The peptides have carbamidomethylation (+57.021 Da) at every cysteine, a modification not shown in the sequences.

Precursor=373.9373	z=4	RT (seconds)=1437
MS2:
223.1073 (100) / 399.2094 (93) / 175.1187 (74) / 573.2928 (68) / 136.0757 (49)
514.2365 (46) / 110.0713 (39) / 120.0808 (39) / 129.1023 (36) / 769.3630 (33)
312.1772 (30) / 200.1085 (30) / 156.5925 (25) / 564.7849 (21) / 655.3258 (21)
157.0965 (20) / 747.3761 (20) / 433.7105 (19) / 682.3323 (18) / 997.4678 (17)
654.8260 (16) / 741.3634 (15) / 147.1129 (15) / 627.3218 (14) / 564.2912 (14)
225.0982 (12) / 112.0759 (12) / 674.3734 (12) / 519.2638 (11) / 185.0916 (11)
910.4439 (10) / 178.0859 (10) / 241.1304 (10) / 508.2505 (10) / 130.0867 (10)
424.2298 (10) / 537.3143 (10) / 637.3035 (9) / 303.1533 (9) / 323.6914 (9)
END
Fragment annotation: [(175.1187, "y1 +R"), (312.1772, "y2 +H"), (156.5925, "y2(2+)"), (399.2094, "y3 +S"), (200.1085, "y3(2+)"), (514.2365, "y4 +D"), (627.3218, "y5 +L"), (741.3634, "y6 +N"), (573.2928, "y9(2+) +TRF"), (654.8260, "y10(2+) +Y"), (185.0916, "b2 +PS"), (303.1533, "b5(2+) +YTR"), (433.7105, "b7(2+) +FN"), (564.2912, "y9-H2O(2+)"), (564.7849, "y9-NH3(2+)"), (157.0965, "a2"), (225.0982, "internal-SH"), (508.2505, "internal-SYTR"), (519.2638, "internal-TRFN"), (110.0713, "immonium H"), (120.0808, "immonium F"), (136.0757, "immonium Y"), (655.3258, "y10(2+) M+1")]
Best candidate: PSYTRFNLDSHR
Chance of being right: 99%
Runners-up: nothing close
Calculated mass: 1491.7219 Da
Precursor error: -1.2 ppm
Share of listed intensity explained: 67%
Backbone bonds with an ion: 9 of 11

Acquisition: Experimental condition: run type: standard. Frag. method: HCD. Sample: chemically synthesised peptides.